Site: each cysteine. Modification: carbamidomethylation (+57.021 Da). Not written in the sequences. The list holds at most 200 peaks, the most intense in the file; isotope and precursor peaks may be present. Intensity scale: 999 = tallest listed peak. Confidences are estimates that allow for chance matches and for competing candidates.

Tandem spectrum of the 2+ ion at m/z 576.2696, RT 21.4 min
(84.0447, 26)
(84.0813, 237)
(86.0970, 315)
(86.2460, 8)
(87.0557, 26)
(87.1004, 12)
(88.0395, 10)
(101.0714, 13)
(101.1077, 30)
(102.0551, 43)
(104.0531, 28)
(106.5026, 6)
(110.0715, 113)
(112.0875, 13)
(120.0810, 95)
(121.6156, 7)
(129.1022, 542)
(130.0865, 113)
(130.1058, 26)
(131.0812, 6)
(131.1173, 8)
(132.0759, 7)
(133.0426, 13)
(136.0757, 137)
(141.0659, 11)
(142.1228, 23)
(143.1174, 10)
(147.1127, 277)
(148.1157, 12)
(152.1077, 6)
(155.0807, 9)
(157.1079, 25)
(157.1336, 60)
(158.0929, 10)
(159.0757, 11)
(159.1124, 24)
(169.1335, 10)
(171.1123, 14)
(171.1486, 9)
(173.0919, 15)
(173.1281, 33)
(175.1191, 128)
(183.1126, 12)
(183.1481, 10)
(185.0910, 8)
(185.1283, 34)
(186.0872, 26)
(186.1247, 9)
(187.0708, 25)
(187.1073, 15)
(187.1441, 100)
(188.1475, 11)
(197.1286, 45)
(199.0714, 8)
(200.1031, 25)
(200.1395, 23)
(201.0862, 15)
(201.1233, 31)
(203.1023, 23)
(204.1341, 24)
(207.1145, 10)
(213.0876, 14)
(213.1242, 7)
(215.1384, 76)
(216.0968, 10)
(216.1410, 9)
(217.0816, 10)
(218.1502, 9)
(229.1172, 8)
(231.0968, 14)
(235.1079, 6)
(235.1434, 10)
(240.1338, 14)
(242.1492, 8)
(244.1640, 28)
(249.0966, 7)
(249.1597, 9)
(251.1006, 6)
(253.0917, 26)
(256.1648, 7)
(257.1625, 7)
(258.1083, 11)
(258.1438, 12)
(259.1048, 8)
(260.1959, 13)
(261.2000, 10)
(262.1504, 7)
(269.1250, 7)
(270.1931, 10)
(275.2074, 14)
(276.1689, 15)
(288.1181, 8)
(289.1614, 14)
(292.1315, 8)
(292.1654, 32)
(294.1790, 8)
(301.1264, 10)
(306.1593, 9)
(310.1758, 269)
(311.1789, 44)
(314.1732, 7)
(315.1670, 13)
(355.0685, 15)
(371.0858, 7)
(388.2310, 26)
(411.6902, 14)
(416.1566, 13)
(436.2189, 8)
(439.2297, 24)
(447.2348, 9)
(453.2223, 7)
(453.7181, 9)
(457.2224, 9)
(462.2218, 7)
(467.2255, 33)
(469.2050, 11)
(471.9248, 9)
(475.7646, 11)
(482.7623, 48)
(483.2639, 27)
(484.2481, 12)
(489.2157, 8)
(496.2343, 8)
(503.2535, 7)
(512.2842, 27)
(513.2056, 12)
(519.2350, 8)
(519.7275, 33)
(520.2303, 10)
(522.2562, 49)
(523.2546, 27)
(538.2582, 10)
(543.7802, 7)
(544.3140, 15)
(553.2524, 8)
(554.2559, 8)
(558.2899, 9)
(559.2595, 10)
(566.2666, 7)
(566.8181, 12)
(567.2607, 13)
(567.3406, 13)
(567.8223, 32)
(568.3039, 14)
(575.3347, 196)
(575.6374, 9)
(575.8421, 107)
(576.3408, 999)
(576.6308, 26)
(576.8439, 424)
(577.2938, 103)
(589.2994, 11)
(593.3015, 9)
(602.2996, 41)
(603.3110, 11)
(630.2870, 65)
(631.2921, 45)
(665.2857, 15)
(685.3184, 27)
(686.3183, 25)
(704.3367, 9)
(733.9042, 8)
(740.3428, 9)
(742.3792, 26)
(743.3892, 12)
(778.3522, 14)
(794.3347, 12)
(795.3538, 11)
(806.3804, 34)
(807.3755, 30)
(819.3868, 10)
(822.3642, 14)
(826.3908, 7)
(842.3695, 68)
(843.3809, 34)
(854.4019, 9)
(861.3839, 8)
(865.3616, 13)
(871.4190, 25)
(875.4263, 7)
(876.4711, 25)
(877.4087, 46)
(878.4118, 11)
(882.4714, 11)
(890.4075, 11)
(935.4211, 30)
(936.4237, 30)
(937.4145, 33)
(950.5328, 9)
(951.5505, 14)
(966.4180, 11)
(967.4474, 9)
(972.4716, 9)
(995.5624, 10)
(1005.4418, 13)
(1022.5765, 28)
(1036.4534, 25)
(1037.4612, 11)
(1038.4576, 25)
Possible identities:
  ITDHYPDYK (confident)
PTMs: none
Chemical formula: C53H74N12O17
Calculated monoisotopic mass: 1150.5295 Da
Error: -4.2 ppm
Order not shown by the fragments: P6-D7
Interpreted peaks:
ion	m/z
imm. K-NH3	84.0813
imm. L/I	86.0970
imm. L/I isotope	87.1004
imm. D	88.0395
imm. K	101.1077
imm. H	110.0715
y1-H2O	129.1022
y1-NH3	130.0865
y1-H2O isotope	130.1058
imm. Y	136.0757
y1	147.1127
y1 isotope	148.1157
internal PD-CO	185.0910
a2	187.1441
a2 isotope	188.1475
b2-H2O	197.1286
internal TD-H2O	199.0714
internal PD	213.0876
b2	215.1384
b2 isotope	216.1410
internal TD	217.0816
internal DH	253.0917
y2-H2O	292.1654
internal HY	301.1264
y2	310.1758
y2 isotope	311.1789
y6^2	411.6902
internal DHY	416.1566
a4	439.2297
b4	467.2255
y7^2	469.2050
internal DHYP	513.2056
y8^2	519.7275
y8^2 isotope	520.2303
y4	522.2562
y4 isotope	523.2546
p-H2O^2	567.2607
b5	630.2870
b5 isotope	631.2921
y5	685.3184
y6	822.3642
b7	842.3695
y7	937.4145
b8	1005.4418
y8	1038.4576

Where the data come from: Protein digestion was performed with trypsin.